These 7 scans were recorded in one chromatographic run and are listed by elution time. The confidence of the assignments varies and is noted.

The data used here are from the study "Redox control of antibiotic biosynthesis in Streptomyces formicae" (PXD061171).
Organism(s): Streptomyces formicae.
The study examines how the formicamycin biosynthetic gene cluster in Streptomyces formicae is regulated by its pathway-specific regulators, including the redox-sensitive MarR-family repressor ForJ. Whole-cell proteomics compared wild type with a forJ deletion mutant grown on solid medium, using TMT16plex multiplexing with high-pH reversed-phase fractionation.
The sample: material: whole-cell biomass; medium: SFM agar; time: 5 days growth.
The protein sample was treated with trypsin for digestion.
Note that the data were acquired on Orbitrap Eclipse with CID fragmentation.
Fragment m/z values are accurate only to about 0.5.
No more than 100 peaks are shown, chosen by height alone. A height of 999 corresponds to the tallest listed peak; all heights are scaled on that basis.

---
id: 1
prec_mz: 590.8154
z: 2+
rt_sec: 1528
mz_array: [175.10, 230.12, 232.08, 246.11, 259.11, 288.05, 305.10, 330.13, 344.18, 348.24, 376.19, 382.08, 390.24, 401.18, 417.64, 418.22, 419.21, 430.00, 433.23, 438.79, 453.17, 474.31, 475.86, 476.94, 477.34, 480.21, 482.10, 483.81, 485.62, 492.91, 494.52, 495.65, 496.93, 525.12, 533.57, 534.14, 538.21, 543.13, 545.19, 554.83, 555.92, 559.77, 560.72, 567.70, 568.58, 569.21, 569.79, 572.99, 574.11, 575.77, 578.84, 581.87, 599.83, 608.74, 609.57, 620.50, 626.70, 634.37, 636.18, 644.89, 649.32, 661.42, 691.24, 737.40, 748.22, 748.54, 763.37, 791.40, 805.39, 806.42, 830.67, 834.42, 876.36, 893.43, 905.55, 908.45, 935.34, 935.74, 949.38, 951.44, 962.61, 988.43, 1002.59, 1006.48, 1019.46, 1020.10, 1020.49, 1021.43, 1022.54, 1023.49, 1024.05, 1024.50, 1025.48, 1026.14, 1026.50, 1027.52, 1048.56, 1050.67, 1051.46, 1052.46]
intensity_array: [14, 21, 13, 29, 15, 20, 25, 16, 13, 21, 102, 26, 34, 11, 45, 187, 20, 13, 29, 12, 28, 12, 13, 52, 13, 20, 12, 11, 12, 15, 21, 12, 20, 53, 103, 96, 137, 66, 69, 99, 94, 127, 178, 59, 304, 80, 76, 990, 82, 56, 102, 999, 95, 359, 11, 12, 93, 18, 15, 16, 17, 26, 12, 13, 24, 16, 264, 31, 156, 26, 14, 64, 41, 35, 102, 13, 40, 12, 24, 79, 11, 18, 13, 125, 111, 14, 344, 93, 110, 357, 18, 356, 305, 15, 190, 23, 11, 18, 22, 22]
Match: (tmtpro)-AGSGGEAATR, almost certain
PTMs: a TMTpro tag on the N-terminus
Elemental formula: C41[13C]7H82N14[15N]2O18
Order taken from the database: G4-E6
Ion assignments: a1 = 348.24 | b1 = 376.19 | y4 = 418.22 | y4 isotope = 419.21 | b2 = 433.23 | p-H2O^2 = 581.87 | y7 = 661.42 | b6 = 763.37 | y9 = 805.39 | b7 = 834.42 | b8 = 905.55 | b9 = 1006.48

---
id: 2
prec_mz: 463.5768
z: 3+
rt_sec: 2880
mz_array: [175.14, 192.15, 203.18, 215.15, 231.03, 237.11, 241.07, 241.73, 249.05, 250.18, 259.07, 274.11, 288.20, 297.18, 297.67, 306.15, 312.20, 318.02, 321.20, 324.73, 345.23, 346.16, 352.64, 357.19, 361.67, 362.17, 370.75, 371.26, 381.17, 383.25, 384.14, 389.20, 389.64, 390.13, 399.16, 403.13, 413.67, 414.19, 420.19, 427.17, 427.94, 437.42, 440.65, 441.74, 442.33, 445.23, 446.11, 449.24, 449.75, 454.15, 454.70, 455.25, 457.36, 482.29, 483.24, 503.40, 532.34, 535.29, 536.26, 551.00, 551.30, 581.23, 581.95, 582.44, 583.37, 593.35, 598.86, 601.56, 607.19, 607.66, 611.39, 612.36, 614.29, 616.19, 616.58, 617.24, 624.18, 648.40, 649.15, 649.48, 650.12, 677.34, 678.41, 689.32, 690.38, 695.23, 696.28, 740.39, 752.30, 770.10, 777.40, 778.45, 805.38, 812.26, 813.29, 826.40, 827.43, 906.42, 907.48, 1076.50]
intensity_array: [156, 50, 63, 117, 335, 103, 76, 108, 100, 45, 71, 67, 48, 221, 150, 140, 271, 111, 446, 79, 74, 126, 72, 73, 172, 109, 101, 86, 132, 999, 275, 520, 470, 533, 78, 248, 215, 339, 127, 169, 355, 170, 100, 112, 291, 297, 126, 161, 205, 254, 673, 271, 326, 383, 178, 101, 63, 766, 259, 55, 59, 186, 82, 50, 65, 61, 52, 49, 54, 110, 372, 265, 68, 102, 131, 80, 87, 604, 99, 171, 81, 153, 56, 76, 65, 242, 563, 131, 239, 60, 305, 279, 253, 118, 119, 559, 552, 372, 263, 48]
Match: none found

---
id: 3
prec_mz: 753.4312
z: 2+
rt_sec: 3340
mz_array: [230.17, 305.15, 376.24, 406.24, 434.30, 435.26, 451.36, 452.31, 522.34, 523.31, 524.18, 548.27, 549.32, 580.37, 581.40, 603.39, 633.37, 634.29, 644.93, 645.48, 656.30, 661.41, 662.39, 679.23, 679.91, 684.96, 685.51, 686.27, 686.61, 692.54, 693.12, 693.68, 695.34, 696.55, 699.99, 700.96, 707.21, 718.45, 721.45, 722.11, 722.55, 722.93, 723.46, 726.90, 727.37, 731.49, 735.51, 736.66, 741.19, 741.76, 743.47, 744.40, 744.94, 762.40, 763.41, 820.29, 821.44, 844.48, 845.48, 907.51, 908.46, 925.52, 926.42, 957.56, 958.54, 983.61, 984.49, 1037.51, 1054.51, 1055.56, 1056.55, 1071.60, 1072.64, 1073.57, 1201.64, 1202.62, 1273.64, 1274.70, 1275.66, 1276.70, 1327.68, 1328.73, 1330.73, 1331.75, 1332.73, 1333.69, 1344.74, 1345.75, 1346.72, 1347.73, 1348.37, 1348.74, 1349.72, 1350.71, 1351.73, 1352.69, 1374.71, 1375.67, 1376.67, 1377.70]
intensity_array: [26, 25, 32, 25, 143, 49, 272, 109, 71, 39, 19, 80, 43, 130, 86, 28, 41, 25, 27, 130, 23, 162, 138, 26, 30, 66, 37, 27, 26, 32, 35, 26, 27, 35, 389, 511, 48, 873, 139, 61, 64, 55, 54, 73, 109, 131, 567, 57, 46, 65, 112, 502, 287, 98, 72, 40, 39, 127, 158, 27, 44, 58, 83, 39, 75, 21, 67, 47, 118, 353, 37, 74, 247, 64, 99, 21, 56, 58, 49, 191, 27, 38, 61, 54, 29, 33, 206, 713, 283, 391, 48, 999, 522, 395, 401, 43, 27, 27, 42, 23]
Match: (tmtpro)-ENLTYEK(tmtpro) selected as M+1, highly likely
PTMs: a TMTpro tag on the N-terminus and a TMTpro tag on K7
Elemental formula: C55[13C]14H111N11[15N]4O21
Order taken from the database: none
Ion assignments: a1 = 406.24 | b1 = 434.30 | b1 isotope = 435.26 | y1 = 451.36 | y1 isotope = 452.31 | b2 = 548.27 | y2 = 580.37 | a3 = 633.37 | b3 = 661.41 | y3 = 743.47 | b4 = 762.40 | y4 = 844.48 | b5-H2O = 907.51 | b5-NH3 = 908.46 | b5 = 925.52 | y5 = 957.56 | b6-NH3 = 1037.51 | b6 = 1054.51 | y6 = 1071.60

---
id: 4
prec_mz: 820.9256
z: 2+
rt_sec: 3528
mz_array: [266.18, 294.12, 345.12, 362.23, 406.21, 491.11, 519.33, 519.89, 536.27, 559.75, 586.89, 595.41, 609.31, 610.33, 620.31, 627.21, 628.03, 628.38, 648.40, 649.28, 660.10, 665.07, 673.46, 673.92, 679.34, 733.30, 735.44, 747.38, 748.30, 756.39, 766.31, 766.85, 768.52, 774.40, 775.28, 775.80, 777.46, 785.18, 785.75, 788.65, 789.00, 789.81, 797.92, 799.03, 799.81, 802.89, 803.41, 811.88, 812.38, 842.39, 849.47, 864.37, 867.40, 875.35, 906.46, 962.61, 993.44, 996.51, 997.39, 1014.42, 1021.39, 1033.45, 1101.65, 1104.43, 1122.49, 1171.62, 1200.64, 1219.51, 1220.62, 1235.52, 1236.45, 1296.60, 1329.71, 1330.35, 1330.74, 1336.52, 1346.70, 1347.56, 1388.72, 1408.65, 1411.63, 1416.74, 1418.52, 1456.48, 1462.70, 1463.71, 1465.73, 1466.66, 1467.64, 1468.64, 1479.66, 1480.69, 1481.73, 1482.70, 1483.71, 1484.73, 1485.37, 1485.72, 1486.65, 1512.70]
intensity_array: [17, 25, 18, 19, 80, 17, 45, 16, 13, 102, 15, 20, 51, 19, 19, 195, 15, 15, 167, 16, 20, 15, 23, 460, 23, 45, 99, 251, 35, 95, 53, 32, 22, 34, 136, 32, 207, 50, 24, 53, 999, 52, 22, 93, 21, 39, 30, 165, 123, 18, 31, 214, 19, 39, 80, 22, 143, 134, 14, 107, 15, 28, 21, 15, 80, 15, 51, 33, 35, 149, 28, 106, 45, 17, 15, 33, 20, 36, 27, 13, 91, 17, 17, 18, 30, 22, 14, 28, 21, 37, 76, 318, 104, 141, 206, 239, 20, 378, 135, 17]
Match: (tmtpro)-TTLDENLEM(ox)VR, less likely
Ion assignments: b1 = 406.21 | b4 = 735.44 | y6 = 777.46 | p-H2O^2 = 811.88 | b5 = 864.37 | y7 = 906.46 | b8 = 1220.62 | y10 = 1235.52 | y10 isotope = 1236.45 | b10 = 1466.66 | b10 isotope = 1467.64

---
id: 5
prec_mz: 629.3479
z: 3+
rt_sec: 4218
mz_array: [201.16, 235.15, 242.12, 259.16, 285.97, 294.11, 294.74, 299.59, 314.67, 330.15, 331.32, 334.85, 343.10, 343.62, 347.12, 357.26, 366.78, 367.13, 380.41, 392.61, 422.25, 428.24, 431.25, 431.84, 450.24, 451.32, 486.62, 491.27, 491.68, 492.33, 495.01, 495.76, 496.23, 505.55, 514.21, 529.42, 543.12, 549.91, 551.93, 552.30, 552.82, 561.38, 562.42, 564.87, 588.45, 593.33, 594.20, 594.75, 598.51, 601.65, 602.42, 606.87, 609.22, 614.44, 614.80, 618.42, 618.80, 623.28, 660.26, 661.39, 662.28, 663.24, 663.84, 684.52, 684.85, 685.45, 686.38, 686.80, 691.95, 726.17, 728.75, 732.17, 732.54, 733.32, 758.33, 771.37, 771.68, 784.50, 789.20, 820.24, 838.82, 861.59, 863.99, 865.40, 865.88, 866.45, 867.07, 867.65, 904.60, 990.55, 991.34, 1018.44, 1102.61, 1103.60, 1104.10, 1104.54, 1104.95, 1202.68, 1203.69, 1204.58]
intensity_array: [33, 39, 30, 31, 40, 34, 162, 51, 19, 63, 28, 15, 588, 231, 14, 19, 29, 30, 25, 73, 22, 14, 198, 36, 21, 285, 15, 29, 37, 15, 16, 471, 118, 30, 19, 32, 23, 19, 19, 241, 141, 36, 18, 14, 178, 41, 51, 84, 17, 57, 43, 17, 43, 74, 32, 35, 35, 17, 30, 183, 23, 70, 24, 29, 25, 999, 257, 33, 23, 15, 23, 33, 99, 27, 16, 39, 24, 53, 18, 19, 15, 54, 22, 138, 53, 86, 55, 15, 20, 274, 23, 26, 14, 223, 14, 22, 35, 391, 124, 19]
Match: unknown

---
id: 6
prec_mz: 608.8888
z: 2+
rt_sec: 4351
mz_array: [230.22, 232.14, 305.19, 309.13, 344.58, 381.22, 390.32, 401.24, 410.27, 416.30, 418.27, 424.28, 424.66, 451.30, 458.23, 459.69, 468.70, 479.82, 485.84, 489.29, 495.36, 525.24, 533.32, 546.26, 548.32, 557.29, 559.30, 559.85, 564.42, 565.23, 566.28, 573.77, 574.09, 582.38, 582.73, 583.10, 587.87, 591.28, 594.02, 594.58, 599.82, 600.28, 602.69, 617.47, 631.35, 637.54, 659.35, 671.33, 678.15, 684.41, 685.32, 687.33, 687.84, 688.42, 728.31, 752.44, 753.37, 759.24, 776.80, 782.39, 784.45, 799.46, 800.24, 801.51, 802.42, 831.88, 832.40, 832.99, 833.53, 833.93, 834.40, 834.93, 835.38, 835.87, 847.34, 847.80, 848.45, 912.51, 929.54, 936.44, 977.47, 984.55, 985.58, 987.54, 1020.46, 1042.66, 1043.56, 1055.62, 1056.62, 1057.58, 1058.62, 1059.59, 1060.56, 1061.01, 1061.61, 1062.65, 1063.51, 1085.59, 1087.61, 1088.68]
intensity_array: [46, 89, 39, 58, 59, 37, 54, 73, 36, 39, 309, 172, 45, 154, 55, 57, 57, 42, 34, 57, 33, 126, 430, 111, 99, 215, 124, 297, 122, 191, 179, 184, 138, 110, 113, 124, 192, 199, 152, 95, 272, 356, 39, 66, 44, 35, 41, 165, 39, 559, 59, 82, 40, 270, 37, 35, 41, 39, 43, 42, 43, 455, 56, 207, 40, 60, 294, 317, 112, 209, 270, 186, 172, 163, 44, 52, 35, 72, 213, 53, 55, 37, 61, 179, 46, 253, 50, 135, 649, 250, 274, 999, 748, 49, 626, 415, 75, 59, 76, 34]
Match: (tmtpro)-LQAALQLR, highly likely
PTMs: a TMTpro tag on the N-terminus
Elemental formula: C48[13C]7H98N14[15N]2O14
Order taken from the database: none
Ion assignments: a1 = 390.32 | y3 = 416.30 | b1 = 418.27 | b2 = 546.26 | y5-H2O = 582.38 | p-H2O^2 = 599.82 | b3 = 617.47 | y6 = 671.33 | b4 = 688.42 | y7-NH3 = 782.39 | b5-NH3 = 784.45 | y7 = 799.46 | b5 = 801.51 | b5 isotope = 802.42 | b6-NH3 = 912.51 | b6 = 929.54 | b7 = 1042.66 | b7 isotope = 1043.56

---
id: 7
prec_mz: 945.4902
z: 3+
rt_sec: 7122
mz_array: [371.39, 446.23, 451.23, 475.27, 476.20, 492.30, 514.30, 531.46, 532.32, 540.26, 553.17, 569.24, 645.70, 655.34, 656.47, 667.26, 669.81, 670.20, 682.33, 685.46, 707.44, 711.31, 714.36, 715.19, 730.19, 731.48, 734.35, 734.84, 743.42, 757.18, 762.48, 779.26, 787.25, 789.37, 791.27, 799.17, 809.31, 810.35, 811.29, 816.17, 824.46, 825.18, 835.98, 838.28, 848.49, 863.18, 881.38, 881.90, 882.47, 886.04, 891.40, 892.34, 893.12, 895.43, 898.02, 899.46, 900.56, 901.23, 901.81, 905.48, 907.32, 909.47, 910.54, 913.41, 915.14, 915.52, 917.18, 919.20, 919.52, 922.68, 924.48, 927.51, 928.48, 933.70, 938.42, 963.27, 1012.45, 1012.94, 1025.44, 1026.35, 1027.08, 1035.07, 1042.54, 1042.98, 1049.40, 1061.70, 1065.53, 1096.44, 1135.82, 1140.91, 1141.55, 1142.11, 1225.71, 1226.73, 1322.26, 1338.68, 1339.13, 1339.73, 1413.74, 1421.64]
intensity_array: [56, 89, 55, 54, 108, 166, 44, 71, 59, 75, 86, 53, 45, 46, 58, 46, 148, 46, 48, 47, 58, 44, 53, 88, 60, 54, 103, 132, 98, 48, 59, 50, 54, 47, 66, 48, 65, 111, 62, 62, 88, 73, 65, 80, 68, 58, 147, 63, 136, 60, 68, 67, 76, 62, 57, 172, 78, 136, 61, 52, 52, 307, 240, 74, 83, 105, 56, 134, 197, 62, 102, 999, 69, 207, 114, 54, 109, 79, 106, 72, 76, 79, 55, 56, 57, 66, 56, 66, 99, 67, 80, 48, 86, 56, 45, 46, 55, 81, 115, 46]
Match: not identified